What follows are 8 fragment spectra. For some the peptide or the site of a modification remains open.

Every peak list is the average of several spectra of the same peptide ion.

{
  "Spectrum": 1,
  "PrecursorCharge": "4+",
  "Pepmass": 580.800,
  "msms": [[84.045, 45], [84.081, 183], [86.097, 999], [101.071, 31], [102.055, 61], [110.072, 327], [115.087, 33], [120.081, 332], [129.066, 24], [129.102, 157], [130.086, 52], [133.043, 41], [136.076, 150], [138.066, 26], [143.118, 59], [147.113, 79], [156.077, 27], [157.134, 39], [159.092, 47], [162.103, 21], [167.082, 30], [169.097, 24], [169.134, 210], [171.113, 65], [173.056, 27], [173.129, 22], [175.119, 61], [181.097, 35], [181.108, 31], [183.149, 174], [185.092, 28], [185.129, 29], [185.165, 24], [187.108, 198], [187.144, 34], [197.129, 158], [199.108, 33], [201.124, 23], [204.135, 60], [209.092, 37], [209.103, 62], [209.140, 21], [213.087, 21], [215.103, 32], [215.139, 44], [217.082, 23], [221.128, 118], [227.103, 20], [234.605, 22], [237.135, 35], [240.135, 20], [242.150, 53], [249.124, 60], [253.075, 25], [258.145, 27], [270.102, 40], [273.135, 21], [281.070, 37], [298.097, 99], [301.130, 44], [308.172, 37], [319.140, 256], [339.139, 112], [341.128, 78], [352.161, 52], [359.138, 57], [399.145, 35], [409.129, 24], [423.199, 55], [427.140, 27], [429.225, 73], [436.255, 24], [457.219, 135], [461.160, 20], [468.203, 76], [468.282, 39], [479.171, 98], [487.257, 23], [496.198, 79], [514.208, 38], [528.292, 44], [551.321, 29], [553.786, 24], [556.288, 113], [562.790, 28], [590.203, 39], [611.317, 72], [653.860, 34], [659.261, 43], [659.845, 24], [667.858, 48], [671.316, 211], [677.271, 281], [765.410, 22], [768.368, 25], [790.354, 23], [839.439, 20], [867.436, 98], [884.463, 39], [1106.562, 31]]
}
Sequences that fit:
1) TFAHVDPVKEPIPVIPTC[+57.0215]HY - 99%
Fragment assignments: 319.140 = y2; 479.171 = y3; 677.271 = y5; 339.139 = y5++; 790.354 = y6; 249.124 = b2; 457.219 = b4; 556.288 = b5; 671.316 = b6; 768.368 = b7; 867.436 = b8; 562.790 = b10++; 611.317 = b11++; 667.858 = b12++; 301.130 = y2-H2O; 461.160 = y3-H2O; 659.261 = y5-H2O; 1106.562 = b10-H2O; 553.786 = b10-H2O++; 221.128 = a2; 429.225 = a4; 528.292 = a5; 839.439 = a8; 169.134 = int PV-CO; 171.113 = int PT-CO; 181.097 = int PT-H2O; 181.108 = int AH-CO; 185.092 = int DP-CO; 187.108 = int VD-CO; 197.129 = int PV; 199.108 = int PT; 209.092 = int EP-H2O; 209.103 = int AH; 209.140 = int HV-CO; 213.087 = int DP; 215.103 = int VD; 227.103 = int EP; 237.135 = int HV; 240.135 = int KE-H2O; 258.145 = int KE; 270.102 = int C[+57.0215]H-CO; 298.097 = int C[+57.0215]H; 308.172 = int AHV; 341.128 = int PTC[+57.0215]-H2O; 352.161 = int HVD; 359.138 = int PTC[+57.0215]; 399.145 = int TC[+57.0215]H; 423.199 = int AHVD; 468.282 = int KEPI; 496.198 = int PTC[+57.0215]H; 551.321 = int PVKEP; 84.045 = immonium E-H2O; 84.081 = immonium K-NH3; 86.097 = immonium L/I; 102.055 = immonium E; 110.072 = immonium H; 120.081 = immonium F; 133.043 = immonium C(cam); 136.076 = immonium Y

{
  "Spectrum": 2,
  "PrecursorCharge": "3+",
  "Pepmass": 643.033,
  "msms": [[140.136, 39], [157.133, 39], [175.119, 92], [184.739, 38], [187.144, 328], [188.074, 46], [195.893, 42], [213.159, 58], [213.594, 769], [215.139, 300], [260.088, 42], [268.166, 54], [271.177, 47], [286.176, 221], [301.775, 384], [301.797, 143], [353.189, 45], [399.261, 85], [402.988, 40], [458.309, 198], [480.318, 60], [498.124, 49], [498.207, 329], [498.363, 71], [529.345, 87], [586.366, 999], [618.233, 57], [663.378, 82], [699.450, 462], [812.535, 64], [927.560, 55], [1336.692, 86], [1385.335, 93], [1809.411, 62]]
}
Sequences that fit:
1) TIALVAGETSGDILGAGLIR - 99%
Fragment assignments: 175.119 = y1; 458.309 = y4; 529.345 = y5; 586.366 = y6; 699.450 = y7; 812.535 = y8; 927.560 = y9; 215.139 = b2; 286.176 = b3; 399.261 = b4; 271.177 = y2-NH3; 268.166 = b3-H2O; 480.318 = b5-H2O; 187.144 = a2; 213.159 = int LV; 260.088 = int SGD

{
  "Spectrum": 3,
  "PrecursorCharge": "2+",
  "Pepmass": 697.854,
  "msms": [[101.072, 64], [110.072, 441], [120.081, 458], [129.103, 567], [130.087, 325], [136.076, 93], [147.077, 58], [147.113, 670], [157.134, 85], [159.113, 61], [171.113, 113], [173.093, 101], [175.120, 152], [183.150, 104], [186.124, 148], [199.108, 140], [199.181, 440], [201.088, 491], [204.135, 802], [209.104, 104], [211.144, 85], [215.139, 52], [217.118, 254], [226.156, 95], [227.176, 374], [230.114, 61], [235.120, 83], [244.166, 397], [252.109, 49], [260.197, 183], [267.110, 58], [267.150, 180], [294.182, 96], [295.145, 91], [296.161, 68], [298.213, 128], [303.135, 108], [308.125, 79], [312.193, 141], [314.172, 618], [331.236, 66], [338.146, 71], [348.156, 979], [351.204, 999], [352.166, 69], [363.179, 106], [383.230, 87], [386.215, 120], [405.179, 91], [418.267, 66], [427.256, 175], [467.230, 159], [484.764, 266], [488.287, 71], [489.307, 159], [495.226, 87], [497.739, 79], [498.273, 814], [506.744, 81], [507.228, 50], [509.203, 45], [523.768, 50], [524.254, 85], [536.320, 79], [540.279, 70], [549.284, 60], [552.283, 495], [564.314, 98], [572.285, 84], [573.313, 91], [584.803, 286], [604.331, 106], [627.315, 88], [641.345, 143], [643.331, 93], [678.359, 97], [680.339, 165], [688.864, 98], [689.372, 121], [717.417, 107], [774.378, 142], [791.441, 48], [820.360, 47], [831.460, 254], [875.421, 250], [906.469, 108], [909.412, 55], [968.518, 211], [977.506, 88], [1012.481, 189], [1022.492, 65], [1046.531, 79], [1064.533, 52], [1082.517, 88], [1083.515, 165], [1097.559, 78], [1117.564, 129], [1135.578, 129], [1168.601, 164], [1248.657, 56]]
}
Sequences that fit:
1) TPIAHTMAWPNR - 90%
Fragment assignments: 175.120 = y1; 386.215 = y3; 643.331 = y5; 774.378 = y6; 875.421 = y7; 1012.481 = y8; 506.744 = y8++; 1083.515 = y9; 199.108 = b2; 312.193 = b3; 383.230 = b4; 497.739 = y8-H2O++; 294.182 = b3-H2O; 171.113 = a2; 110.072 = immonium H

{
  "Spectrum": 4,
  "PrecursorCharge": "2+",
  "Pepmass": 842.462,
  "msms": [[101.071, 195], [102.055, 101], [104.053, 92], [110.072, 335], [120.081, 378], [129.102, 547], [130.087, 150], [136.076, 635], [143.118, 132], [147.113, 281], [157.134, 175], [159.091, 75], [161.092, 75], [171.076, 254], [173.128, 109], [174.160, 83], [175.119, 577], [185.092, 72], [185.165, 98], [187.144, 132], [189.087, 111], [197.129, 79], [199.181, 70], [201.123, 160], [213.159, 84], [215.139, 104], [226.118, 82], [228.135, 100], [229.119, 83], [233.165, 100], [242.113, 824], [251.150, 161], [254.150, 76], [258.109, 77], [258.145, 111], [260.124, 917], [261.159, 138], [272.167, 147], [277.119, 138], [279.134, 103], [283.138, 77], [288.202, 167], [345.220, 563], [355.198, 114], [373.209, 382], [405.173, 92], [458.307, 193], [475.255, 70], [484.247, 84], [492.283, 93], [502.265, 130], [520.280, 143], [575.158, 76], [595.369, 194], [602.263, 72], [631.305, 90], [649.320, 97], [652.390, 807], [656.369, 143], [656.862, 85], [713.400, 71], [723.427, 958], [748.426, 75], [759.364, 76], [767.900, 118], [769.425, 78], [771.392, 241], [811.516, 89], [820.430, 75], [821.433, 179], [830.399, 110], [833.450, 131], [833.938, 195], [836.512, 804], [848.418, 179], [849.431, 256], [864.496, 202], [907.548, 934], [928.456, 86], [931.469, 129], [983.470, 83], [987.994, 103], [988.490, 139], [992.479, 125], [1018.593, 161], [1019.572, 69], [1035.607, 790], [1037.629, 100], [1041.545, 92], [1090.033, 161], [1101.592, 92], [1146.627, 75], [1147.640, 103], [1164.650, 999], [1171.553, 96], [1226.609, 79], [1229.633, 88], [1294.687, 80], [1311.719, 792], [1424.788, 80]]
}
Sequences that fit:
1) TSALFEQALAGHIGIR - 99%
Fragment assignments: 175.119 = y1; 288.202 = y2; 458.307 = y4; 595.369 = y5; 652.390 = y6; 723.427 = y7; 836.512 = y8; 907.548 = y9; 1035.607 = y10; 1164.650 = y11; 1311.719 = y12; 656.369 = y12++; 748.426 = y14++; 189.087 = b2; 260.124 = b3; 373.209 = b4; 520.280 = b5; 649.320 = b6; 848.418 = b8; 1226.609 = b12; 1294.687 = y12-NH3; 171.076 = b2-H2O; 242.113 = b3-H2O; 355.198 = b4-H2O; 502.265 = b5-H2O; 631.305 = b6-H2O; 759.364 = b7-H2O; 830.399 = b8-H2O; 161.092 = a2; 492.283 = a5; 820.430 = a8; 233.165 = int LF-CO; 251.150 = int HI; 258.109 = int EQ; 261.159 = int LF; 277.119 = int FE; 405.173 = int FEQ; 101.071 = immonium Q; 102.055 = immonium E; 110.072 = immonium H; 120.081 = immonium F; 656.862 = y12++ 13C

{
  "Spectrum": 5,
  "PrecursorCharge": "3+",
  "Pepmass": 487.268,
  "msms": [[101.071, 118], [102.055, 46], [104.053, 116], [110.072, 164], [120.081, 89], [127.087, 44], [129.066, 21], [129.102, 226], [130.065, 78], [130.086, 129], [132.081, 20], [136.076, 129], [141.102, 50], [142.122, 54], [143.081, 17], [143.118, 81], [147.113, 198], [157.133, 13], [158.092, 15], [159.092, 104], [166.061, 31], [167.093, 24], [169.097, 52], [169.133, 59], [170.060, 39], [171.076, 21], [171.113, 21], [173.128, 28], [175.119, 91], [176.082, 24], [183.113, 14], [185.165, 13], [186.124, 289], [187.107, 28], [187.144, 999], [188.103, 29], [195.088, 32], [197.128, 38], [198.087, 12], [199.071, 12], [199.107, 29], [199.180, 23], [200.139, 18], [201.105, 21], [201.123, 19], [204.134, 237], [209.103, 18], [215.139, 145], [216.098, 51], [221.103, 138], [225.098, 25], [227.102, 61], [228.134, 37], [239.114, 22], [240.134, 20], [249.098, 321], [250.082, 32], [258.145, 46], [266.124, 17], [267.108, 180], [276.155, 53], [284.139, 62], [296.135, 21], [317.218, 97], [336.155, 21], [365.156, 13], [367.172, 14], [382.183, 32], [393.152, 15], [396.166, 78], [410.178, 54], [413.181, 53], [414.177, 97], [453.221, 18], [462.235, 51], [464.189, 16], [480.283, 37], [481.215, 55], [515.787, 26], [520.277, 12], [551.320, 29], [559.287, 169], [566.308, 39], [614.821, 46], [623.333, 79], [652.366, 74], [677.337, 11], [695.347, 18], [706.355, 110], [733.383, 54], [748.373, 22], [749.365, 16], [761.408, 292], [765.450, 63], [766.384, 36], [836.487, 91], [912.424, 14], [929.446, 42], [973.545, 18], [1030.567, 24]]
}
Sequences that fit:
1) TLNTGHAITAYLGK - 99%
Fragment assignments: 147.113 = y1; 204.134 = y2; 317.218 = y3; 480.283 = y4; 551.320 = y5; 652.366 = y6; 765.450 = y7; 836.487 = y8; 973.545 = y9; 1030.567 = y10; 515.787 = y10++; 566.308 = y11++; 623.333 = y12++; 215.139 = b2; 695.347 = b7; 129.102 = y1-H2O; 130.086 = y1-NH3; 186.124 = y2-H2O; 187.107 = y2-NH3; 614.821 = y12-NH3++; 197.128 = b2-H2O; 677.337 = b7-H2O; 187.144 = a2; 266.124 = int GHA; 296.135 = int TGH; 336.155 = int TAY; 367.172 = int TGHA; 410.178 = int NTGH; 110.072 = immonium H; 136.076 = immonium Y

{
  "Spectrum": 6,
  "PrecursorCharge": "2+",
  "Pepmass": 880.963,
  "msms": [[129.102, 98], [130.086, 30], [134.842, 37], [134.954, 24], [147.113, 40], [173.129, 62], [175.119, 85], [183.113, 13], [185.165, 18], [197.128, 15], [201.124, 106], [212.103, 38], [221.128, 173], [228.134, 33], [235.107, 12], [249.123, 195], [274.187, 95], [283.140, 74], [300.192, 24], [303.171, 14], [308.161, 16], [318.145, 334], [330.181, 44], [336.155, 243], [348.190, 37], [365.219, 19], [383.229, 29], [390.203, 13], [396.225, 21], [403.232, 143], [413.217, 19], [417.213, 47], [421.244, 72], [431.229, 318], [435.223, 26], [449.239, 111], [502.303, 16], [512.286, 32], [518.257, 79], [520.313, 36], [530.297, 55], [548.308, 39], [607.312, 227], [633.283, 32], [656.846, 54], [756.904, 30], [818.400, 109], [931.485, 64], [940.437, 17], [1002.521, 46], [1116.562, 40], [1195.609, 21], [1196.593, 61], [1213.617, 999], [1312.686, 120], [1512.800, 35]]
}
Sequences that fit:
1) TFSIVPNALGKDDEVR - 99%
Fragment assignments: 175.119 = y1; 274.187 = y2; 403.232 = y3; 518.257 = y4; 633.283 = y5; 818.400 = y7; 931.485 = y8; 1002.521 = y9; 1116.562 = y10; 1213.617 = y11; 607.312 = y11++; 1312.686 = y12; 656.846 = y12++; 1512.800 = y14; 756.904 = y14++; 249.123 = b2; 336.155 = b3; 449.239 = b4; 548.308 = b5; 1195.609 = y11-H2O; 1196.593 = y11-NH3; 318.145 = b3-H2O; 431.229 = b4-H2O; 530.297 = b5-H2O; 221.128 = a2; 308.161 = a3; 421.244 = a4; 520.313 = a5; 173.129 = int SI-CO; 183.113 = int SI-H2O; 197.128 = int VP; 201.124 = int SI; 212.103 = int PN; 235.107 = int FS; 283.140 = int PNA; 300.192 = int SIV; 330.181 = int FSI-H2O; 348.190 = int FSI; 396.225 = int PNAL

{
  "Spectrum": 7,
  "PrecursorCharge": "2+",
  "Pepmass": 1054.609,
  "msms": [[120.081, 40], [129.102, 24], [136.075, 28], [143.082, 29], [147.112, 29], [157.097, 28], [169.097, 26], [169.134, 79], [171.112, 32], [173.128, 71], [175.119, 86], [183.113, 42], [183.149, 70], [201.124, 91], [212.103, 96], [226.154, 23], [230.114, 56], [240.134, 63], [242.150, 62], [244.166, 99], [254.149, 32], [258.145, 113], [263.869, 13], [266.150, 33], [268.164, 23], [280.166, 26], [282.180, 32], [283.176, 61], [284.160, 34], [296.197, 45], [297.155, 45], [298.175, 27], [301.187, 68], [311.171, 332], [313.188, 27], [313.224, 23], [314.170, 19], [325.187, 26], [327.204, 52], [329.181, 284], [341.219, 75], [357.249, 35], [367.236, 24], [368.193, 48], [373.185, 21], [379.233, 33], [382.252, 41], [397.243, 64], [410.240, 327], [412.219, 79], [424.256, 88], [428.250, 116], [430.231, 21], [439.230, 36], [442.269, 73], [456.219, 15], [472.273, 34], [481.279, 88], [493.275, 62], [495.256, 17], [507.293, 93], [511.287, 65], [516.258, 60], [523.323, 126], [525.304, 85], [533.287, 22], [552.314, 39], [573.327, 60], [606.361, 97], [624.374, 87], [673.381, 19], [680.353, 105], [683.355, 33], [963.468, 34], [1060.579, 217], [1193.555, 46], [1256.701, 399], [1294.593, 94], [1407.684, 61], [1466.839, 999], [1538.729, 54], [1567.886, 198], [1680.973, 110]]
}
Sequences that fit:
1) TVGAVLTPLPVPAFTLIAGDR - 90%
Fragment assignments: 175.119 = y1; 1060.579 = y10; 1256.701 = y12; 1466.839 = y14; 1567.886 = y15; 1680.973 = y16; 201.124 = b2; 258.145 = b3; 329.181 = b4; 428.250 = b5; 183.113 = b2-H2O; 240.134 = b3-H2O; 311.171 = b4-H2O; 410.240 = b5-H2O; 523.323 = b6-H2O; 624.374 = b7-H2O; 173.128 = a2; 301.187 = a4; 129.102 = int VG-CO; 157.097 = int VG; 169.097 = int PA; 171.112 = int AV; 242.150 = int IAG; 268.164 = int VPA; 327.204 = int VGAV; 341.219 = int GAVL; 120.081 = immonium F

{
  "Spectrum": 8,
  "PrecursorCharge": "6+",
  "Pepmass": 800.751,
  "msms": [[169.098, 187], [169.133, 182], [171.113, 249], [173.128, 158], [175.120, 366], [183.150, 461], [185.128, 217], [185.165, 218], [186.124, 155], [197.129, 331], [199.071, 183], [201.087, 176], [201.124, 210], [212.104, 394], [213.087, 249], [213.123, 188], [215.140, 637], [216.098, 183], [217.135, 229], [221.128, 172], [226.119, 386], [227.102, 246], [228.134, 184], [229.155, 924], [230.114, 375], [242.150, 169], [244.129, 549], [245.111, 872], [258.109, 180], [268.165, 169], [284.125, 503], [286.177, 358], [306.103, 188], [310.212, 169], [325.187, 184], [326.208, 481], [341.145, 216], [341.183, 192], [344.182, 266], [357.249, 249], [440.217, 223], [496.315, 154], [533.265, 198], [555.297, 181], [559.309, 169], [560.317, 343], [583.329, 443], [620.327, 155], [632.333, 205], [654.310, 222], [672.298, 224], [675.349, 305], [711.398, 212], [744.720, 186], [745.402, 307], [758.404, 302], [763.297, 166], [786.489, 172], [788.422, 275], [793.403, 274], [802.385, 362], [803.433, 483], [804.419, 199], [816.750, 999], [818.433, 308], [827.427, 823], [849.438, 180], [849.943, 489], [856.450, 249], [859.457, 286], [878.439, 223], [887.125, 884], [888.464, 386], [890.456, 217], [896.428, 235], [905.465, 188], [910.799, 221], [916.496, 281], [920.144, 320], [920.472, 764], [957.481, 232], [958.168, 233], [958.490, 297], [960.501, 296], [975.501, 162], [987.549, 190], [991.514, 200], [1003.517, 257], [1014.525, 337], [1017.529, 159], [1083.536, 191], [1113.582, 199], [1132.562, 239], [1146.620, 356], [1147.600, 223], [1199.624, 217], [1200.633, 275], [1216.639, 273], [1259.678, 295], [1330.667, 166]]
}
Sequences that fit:
1) TFNEFFVRPLRDEVRPIDTDPNVLVMPADGVISQLGKIEEDK - 60%
Fragment assignments: 818.433 = y7; 1146.620 = y10; 1259.678 = y11; 849.943 = y16++; 744.720 = b18+++; 816.750 = b20+++; 887.125 = b22+++; 920.144 = b23+++; 244.129 = y2-H2O; 245.111 = y2-NH3; 221.128 = a2; 1200.633 = prec++++; 920.472 = b23+++ 13C

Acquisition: Biological source: Escherichia coli. How were the ions fragmented? By HCD.